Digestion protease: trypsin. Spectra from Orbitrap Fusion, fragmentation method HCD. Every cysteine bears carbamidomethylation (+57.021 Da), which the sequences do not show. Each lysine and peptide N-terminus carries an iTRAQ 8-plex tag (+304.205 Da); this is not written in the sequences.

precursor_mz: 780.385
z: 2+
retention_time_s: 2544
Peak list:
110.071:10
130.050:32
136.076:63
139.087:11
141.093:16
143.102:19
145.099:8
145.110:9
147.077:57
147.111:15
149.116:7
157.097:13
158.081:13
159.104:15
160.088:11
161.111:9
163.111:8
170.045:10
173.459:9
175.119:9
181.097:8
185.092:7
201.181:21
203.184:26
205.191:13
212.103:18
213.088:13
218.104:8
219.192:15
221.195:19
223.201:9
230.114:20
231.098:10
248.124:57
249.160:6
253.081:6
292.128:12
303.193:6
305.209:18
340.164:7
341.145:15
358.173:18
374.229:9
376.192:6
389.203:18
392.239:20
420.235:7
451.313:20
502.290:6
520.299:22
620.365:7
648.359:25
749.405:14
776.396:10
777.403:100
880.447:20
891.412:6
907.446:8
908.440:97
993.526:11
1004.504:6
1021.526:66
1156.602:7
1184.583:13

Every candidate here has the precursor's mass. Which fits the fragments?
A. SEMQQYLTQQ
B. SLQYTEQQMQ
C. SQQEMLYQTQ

C (SQQEMLYQTQ). Compare the matched b and y ions: 4 for A, 2 for B and 9 for C.

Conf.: near certain, 99%
Marked peaks: y1-NH3 = 130.050, immonium Y = 136.076, y1 = 147.077, y2-H2O = 230.114, y2-NH3 = 231.098, y2 = 248.124, internal YQ = 292.128, whole tag = 305.209, y3-H2O = 358.173, b1 = 392.239, b2-H2O = 502.290, b2 = 520.299, a3 = 620.365, b3 = 648.359, a4 = 749.405, b4 = 777.403, a5 = 880.447, b5-NH3 = 891.412, b5 = 908.440, a6 = 993.526, b6-NH3 = 1004.504, b6 = 1021.526, b7 = 1184.583